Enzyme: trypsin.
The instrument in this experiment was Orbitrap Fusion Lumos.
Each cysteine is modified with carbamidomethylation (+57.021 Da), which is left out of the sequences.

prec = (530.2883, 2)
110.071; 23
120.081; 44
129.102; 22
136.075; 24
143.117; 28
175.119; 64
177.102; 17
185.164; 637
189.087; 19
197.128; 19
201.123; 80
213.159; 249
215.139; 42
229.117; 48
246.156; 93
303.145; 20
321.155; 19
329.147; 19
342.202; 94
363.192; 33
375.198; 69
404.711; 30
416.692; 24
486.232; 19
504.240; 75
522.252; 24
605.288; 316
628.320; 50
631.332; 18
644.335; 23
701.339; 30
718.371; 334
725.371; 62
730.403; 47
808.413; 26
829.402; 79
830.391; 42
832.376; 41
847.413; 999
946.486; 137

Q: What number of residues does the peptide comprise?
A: It has 9 residues.

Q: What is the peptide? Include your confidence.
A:
#1 LVELTEEAR (confidence 99%)

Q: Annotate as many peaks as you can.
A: 175.119 is y1, 185.164 is a2, 197.128 is int LT-H2O, 201.123 is int VE-CO, 213.159 is b2, 215.139 is int LT, 229.117 is int VE, 246.156 is y2, 303.145 is y5²⁺, 342.202 is b3, 375.198 is y3, 486.232 is y4-H2O, 504.240 is y4, 605.288 is y5, 701.339 is y6-NH3, 718.371 is y6, 829.402 is y7-H2O, 830.391 is y7-NH3, 847.413 is y7, 946.486 is y8

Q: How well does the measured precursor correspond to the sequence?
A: A theoretical m/z of 530.2877 puts the error at +1.2 ppm.

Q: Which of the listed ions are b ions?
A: b2 and b3.

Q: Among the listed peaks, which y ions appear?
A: y1, y2, y3, y4, y5, y6, y7 and y8.